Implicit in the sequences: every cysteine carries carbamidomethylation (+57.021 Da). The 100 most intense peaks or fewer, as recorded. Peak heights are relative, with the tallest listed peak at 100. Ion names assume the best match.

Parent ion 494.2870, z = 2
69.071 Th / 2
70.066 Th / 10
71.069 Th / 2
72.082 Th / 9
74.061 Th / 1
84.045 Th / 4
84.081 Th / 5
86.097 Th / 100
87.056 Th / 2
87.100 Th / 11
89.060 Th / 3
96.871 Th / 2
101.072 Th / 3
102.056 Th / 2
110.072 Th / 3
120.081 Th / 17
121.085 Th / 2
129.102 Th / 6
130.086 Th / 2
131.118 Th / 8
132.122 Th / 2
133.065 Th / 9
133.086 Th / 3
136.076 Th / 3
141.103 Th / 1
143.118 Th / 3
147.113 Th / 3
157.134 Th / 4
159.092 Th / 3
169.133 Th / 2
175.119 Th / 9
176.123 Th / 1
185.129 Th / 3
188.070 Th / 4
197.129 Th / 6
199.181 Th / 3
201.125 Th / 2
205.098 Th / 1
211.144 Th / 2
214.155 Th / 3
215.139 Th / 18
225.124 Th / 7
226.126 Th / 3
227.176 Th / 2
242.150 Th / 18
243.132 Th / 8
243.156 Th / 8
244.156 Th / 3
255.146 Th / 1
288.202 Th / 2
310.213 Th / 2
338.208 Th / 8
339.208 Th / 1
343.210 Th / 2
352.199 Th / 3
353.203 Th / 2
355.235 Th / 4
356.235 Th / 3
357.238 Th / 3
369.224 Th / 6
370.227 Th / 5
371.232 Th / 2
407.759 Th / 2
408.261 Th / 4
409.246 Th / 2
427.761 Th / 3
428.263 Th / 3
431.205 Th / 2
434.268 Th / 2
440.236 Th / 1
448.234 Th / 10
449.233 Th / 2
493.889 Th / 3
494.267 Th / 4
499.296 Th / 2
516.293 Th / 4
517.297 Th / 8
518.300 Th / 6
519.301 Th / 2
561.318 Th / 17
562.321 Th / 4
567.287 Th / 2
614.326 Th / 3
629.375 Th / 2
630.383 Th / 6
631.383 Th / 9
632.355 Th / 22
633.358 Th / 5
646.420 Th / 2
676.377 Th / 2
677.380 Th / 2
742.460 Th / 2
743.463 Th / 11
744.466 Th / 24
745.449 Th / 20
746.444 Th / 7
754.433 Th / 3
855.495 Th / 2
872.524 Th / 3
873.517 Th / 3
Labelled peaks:
84.045,imm. E-H2O
86.097,imm. L/I
87.100,imm. L/I iso1
102.056,a1+
157.134,internal LA-CO
175.119,y1+
176.123,y1+ iso1
185.129,internal LA
199.181,internal LL-CO
215.139,a2+
225.124,b2-H2O+
226.126,b2-H2O+ iso1
227.176,internal LL
243.132,b2+
288.202,y2+
338.208,b3-H2O+
339.208,b3-H2O+ iso1
409.246,b4-H2O+
431.205,y3-NH3+
448.234,y3+
561.318,y4+
562.321,y4+ iso1
632.355,y5+
633.358,y5+ iso1
First choice: ELLAICLR
Probability correct: 99%
Mods: only the fixed ones
Molecular formula: C43H78N12O12S
Calculated monoisotopic mass: 986.5583 Da
Precursor error: +1.2 ppm
Intensity explained: 43%
Bond coverage: 6 of 7
Protein match: 60S ribosomal export protein NMD3 (NMD3, P38861)

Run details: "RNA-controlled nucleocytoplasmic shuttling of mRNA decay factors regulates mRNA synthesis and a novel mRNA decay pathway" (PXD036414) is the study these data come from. Material from Saccharomyces cerevisiae was analysed. Conditions of this sample: treatment: anti-FLAG pull-down (bait Xrn1-FLAG); extract: SDS-PAGE in-gel tryptic digest. The enzyme used for digestion was trypsin. Instrument used: Q Exactive. Fragmentation used: HCD.